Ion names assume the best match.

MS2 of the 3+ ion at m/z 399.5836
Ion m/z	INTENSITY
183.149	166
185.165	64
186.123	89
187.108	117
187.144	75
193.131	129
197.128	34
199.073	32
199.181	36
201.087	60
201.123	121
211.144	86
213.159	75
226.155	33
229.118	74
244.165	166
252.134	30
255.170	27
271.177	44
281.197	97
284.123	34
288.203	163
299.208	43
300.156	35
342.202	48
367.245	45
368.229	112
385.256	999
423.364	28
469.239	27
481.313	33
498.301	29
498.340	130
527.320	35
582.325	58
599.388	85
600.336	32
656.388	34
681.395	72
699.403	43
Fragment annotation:
* 385.26 = y3
* 183.15 = internal LP-28
* 288.20 = y2
* 498.34 = y4
* 193.13 = y3^2
* 201.12 = internal VE-28
* 368.23 = y3-17
* 281.20 = b3-18
* 186.12 = b2
* 211.14 = internal LP
* 599.39 = y5
* 213.16 = internal LV
* 229.12 = internal VE
* 681.40 = b7-18
* 185.17 = internal LV-28
* 201.09 = internal EA
* 342.20 = internal LVE
* 367.25 = y3-18
* 271.18 = y2-17
* 699.40 = b7
* 299.21 = b3
* 527.32 = b5
* 300.16 = internal VEA
* 481.31 = y4-17
Interpretation: GKLVEATLPIR (very strong, 99%)
Modifications: none; Calculated monoisotopic mass: 1195.7289 Da; Intensity explained: 78%; Backbone bonds with an ion: 7 of 10; Protein: Succinate/fumarate oxidoreductase, iron-sulfur protein, putative (CT2041, Q8KAW0); Location: 274-284; Protein's organism: Chlorobaculum tepidum; Order not shown by the fragments: G1-K2, V4-E5, I10-R11

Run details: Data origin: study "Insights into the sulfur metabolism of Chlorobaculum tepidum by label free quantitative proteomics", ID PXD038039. This sample is of Chlorobaculum tepidum TLS origin. Sample details: material: extracellular sulfur globules; time: 40 hours post incubation. Digest: trypsin. The peptide ions were fragmented by HCD.